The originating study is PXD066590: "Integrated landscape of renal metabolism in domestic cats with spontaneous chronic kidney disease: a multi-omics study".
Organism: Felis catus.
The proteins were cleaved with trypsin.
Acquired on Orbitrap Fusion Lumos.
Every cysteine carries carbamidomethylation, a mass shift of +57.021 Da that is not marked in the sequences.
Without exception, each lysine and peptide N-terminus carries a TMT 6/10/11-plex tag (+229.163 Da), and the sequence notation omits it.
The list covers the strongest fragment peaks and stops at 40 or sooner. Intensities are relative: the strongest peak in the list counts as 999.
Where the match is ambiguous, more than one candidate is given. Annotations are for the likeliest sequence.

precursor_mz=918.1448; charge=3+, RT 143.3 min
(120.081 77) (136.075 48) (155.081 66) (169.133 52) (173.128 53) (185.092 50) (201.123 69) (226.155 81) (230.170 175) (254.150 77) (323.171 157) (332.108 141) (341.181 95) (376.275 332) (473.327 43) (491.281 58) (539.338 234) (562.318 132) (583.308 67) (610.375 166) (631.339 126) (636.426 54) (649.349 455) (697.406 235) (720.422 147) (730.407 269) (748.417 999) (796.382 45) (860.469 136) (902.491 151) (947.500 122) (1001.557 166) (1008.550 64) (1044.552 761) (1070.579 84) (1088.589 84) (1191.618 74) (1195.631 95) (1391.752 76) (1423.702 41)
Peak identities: 376.275 (y1 +K); 539.338 (y2 +Y); 610.375 (y3 +A); 697.406 (y4 +S); 860.469 (y5 +Y); 947.500 (y6 +S); 1044.552 (y7 +P); 1191.618 (y8 +F); 491.281 (b2 +NF); 562.318 (b3 +A); 649.349 (b4 +S); 748.417 (b5 +V); 902.491 (b7 +PG); 1001.557 (b8 +V); 1088.589 (b9 +S); 631.339 (b4-H2O); 730.407 (b5-H2O); 1070.579 (b9-H2O); 720.422 (a5); 155.081 (PG internal); 173.128 (SL-CO internal); 185.092 (PS internal); 201.123 (SL internal); 254.150 (VPG internal); 341.181 (SVPG internal); 583.308 (PGVSLE internal); 120.081 (immonium F); 136.075 (immonium Y); 230.170 (cleaved tag)
ID: NFASVPGVSLESGSFPSYSAYK (high, 99%)
Modified residues: only the fixed ones
Chemical formula: C121[13C]8H192N26[15N]2O38
Calculated mass: 2751.4161 Da
Intensity explained: 87%
Protein match: Collagen type XII alpha 1 chain (COL12A1, A0ABI7XGY5)